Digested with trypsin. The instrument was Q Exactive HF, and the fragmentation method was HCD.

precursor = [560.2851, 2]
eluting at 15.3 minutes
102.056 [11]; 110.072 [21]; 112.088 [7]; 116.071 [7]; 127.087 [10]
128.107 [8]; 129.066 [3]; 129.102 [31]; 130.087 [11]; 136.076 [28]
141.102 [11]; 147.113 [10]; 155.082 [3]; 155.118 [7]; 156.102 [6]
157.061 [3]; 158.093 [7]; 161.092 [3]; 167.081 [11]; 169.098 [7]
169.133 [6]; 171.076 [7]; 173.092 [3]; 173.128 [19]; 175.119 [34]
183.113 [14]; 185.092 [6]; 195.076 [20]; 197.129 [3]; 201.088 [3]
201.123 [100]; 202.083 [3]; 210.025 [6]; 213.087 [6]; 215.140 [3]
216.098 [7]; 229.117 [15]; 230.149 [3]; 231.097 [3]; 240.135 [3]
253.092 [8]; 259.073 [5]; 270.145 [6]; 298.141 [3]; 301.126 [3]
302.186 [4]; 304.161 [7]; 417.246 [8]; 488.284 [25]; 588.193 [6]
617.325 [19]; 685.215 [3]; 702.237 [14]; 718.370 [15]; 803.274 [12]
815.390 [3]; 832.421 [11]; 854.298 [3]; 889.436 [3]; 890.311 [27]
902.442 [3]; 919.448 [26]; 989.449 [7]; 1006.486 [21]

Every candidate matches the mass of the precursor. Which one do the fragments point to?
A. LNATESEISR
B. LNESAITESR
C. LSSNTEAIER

LSSNTEAIER, labeled C. Number of matched b and y ions: 2 for A, 2 for B and 10 for C.

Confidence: 99%
Peak identities: y1+ at 175.119; y2+ at 304.161; y3+ at 417.246; y4+ at 488.284; y5+ at 617.325; y6+ at 718.370; y7+ at 832.421; y8+ at 919.448; y9+ at 1006.486; b2+ at 201.123; y1-NH3+ at 158.093; y7-NH3+ at 815.390; y9-NH3+ at 989.449; b2-H2O+ at 183.113; b3-H2O+ at 270.145; a2+ at 173.128; int. EA-CO at 173.092; int. EA at 201.088; int. SN at 202.083; int. TE-H2O at 213.087; int. NT at 216.098; int. TE at 231.097; E immonium at 102.056; R-NH3 immonium at 112.088